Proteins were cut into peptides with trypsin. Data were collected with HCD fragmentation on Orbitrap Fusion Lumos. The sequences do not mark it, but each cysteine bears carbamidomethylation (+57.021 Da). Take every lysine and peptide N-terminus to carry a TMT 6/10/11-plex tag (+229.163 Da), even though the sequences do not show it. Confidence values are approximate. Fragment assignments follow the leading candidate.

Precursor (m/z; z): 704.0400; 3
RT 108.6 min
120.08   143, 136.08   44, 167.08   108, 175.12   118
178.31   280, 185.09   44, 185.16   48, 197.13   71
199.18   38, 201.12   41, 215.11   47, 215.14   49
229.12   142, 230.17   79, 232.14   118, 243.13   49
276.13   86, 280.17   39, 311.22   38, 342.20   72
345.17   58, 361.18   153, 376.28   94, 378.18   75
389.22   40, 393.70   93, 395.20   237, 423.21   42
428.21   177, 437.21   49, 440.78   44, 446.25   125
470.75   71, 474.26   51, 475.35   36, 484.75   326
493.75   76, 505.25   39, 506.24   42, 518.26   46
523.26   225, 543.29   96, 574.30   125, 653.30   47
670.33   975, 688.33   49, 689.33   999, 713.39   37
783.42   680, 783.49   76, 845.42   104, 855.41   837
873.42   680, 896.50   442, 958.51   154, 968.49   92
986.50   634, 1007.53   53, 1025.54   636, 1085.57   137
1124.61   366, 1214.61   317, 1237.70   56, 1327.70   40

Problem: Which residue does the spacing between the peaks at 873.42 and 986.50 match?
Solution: Gap 113.08: leucine or isoleucine (L/I), residue mass 113.08.

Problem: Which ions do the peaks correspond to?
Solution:
y1: 175.12
y2: 232.14
y3: 395.20
y4: 523.26
y5: 670.33
y6: 783.42
y7: 896.50
y8: 1025.54
y9: 1124.61
y10: 1237.70
b2: 446.25
b3: 574.30
b4: 689.33
b6: 873.42
b7: 986.50
b8: 1085.57
b9: 1214.61
b10: 1327.70
y2-NH3: 215.11
y3-NH3: 378.18
y4-H2O: 505.25
y4-NH3: 506.24
y5-NH3: 653.30
y8-H2O: 1007.53
b6-H2O: 855.41
b7-H2O: 968.49
a6: 845.42
a7: 958.51
internal PS-H2O: 167.08
internal PS: 185.09
internal SL: 201.12
internal EL-CO: 215.14
internal VE: 229.12
internal EL: 243.13
internal FQ: 276.13
internal LVE: 342.20
internal LFQ: 389.22
imm(F): 120.08
imm(Y): 136.08
whole tag: 230.17

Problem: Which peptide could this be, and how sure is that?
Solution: TDQDPSLVELLFQYGR
ID confidence: firm, 99%
Alternatives: n/a